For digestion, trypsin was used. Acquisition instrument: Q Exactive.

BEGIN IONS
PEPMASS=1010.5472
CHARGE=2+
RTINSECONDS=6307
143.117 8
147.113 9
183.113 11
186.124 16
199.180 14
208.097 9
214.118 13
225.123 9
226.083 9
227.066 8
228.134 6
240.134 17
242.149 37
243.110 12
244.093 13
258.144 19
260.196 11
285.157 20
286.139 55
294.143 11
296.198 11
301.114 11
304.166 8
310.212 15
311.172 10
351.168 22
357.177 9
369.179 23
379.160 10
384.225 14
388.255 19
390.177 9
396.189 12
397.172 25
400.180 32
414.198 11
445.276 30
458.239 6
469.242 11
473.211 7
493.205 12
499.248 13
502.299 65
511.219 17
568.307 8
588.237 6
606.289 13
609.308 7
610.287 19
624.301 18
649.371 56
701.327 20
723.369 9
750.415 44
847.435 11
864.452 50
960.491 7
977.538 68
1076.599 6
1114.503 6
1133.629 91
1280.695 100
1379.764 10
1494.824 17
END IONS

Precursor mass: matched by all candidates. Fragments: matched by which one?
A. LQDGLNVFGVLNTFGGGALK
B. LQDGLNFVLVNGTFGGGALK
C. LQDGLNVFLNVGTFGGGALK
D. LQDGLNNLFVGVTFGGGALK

A

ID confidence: confident
Peak assignments:
| m/z | ion |
|---|---|
| 147.11 | y1 |
| 186.12 | NV-28 internal |
| 214.12 | NV internal |
| 225.12 | b2-17 |
| 228.13 | LN internal |
| 242.15 | b2 |
| 243.11 | GGGA internal |
| 244.09 | QD internal |
| 260.20 | y2 |
| 285.16 | GLN internal |
| 286.14 | DGL internal |
| 301.11 | QDG internal |
| 304.17 | VFG internal |
| 357.18 | b3 |
| 384.23 | GLNV internal |
| 388.26 | y4 |
| 396.19 | b4-18 |
| 397.17 | b4-17 |
| 400.18 | DGLN internal |
| 414.20 | b4 |
| 445.28 | y5 |
| 502.30 | y6 |
| 624.30 | b6-17 |
| 649.37 | y7 |
| 723.37 | b7-17 |
| 750.42 | y8 |
| 847.44 | y9-17 |
| 864.45 | y9 |
| 977.54 | y10 |
| 1076.60 | y11 |
| 1133.63 | y12 |
| 1280.70 | y13 |
| 1379.76 | y14 |